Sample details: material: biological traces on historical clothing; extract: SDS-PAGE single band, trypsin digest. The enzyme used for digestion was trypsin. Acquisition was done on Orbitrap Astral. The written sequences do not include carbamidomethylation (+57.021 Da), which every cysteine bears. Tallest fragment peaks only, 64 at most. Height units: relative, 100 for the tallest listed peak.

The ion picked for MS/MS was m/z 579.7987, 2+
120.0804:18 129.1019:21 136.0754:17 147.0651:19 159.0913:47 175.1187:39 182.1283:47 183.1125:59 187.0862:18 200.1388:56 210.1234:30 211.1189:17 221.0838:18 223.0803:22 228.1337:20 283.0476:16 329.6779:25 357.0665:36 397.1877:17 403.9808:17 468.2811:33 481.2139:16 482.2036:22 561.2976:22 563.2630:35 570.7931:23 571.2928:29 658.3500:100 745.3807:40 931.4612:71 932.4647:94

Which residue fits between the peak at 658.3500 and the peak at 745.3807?
A difference of 87.0307 is observed; it matches serine (S), residue mass 87.0320.

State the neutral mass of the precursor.
It comes to 1157.583 Da, via (m/z − 1.00728) × 2.

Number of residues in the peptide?
It contains 10 residues.

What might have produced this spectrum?
1) QVWSPGETVR	almost certain, 99%

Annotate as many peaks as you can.
W immonium (159.0913); y1+ (175.1187); a2+ (200.1388); b2-H2O+ (210.1234); b2+ (228.1337); y6++ (329.6779); b3-NH3+ (397.1877); y5+ (561.2976); precursor-H2O++ (570.7931); precursor-H2O++ isotope (571.2928); y6+ (658.3500); y7+ (745.3807); y8+ (931.4612)

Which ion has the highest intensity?
You are looking at y6+ at m/z 658.3500, which corresponds to the last 6 residues (PGETVR), charge 1+.

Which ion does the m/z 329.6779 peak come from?
The peak at m/z 329.6779 is y6++: the last 6 residues (PGETVR), charge 2+.

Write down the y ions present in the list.
y1, y5, y6, y7 and y8.

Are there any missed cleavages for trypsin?
No missed sites.